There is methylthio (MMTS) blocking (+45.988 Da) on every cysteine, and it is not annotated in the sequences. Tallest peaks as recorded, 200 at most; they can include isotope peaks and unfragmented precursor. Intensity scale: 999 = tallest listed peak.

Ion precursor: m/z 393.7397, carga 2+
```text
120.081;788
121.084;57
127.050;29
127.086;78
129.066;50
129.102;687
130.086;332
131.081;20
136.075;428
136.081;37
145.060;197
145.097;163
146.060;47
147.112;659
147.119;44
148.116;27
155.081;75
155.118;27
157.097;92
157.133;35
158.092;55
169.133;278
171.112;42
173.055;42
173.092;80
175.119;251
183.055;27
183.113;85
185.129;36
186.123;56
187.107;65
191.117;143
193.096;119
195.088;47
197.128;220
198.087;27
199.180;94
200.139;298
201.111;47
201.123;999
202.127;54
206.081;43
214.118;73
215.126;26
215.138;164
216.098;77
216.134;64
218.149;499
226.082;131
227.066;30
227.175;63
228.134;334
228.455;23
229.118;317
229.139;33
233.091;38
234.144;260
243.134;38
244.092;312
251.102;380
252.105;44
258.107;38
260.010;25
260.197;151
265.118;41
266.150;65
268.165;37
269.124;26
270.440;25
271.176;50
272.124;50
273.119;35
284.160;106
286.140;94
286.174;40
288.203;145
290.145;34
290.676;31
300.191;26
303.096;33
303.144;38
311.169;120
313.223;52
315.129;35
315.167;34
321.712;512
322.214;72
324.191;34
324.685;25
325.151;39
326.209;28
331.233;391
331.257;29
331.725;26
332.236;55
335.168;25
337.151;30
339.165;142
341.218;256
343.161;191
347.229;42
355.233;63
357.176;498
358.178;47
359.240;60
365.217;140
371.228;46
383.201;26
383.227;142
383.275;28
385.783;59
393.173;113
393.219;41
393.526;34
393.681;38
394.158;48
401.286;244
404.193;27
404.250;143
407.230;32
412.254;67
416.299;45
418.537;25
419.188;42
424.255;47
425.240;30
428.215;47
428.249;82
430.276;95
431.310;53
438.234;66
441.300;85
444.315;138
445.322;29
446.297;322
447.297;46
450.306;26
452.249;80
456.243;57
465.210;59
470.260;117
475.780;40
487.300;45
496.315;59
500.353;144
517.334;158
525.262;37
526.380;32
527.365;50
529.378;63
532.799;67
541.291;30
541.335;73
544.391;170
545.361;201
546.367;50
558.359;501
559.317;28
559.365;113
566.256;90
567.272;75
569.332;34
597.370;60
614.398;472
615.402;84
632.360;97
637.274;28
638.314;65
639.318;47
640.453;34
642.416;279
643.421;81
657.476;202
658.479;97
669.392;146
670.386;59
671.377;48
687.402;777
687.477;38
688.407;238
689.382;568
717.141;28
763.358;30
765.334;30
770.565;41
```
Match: GSPVSVLK
Certainty: fair
Could also be: GSP[+15.9949]VVLAK (speculative)
The fragments do not clearly separate these candidates.
Precursor neutral mass: 785.465 Da
Ion assignments for the first candidate: 147.112 -> y1; 260.197 -> y2; 446.297 -> y4; 545.361 -> y5; 642.416 -> y6; 321.712 -> y6^2; 145.060 -> b2; 428.215 -> b5; 129.102 -> y1-H2O; 130.086 -> y1-NH3; 215.138 -> y4-NH3^2; 127.050 -> b2-H2O; 214.118 -> a3; 148.116 -> y1 iso1; 322.214 -> y6^2 iso1; 447.297 -> y4 iso1; 546.367 -> y5 iso1; 643.421 -> y6 iso1

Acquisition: The sample was taken from Marchantia polymorpha. Proteins were proteolysed with trypsin. Acquisition details: instrument Orbitrap Exploris 480, fragmentation HCD.